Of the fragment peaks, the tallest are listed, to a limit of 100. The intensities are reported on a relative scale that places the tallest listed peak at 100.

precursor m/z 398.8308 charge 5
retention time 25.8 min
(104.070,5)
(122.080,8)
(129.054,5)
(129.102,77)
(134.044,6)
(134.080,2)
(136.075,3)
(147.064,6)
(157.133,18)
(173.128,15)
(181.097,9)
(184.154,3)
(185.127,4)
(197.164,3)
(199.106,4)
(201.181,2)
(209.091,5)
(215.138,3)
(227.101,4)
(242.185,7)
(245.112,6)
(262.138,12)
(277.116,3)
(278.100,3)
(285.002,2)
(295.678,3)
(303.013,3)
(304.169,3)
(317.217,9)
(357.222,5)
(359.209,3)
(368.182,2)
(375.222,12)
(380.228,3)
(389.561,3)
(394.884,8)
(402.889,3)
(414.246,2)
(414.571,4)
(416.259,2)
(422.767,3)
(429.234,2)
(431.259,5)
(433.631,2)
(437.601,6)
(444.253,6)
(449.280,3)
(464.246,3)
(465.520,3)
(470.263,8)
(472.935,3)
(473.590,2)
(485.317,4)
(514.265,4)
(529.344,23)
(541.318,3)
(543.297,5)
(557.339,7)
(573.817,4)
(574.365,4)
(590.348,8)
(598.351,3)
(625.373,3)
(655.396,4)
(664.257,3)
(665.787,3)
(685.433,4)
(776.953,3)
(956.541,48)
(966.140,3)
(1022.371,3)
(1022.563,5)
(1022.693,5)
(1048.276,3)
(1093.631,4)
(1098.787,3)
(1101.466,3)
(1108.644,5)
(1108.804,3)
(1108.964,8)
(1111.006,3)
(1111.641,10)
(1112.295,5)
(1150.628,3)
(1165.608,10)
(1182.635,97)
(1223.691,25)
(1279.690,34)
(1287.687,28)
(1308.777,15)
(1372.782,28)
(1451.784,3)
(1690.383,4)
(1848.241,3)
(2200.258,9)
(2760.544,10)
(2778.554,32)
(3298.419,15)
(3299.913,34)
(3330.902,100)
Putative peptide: SLRSLKM[Oxidation]QRNGISKLKD
Match confidence: fairly high
Molecular formula: C83H152N28O26S; Matched intensity: 17%; Cleavages seen: 9 of 16; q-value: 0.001; Residues whose order the peaks leave open: S1-R3, M7-G11, S13-K14
Annotation:
b11 1287.687
b11-64 1223.691
a5 529.344
a2 173.128
y3 375.222
y2 262.138
y5 590.348
b5 557.339
y1 134.044
b4 444.253
y2-17 245.112
b3 357.222
b6 685.433
y5(2+) 295.678
a4 416.259
y8-17(2+) 429.234

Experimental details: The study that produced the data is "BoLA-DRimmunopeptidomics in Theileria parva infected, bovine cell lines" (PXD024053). Source species: Bos taurus. The peptides were measured without protease digestion.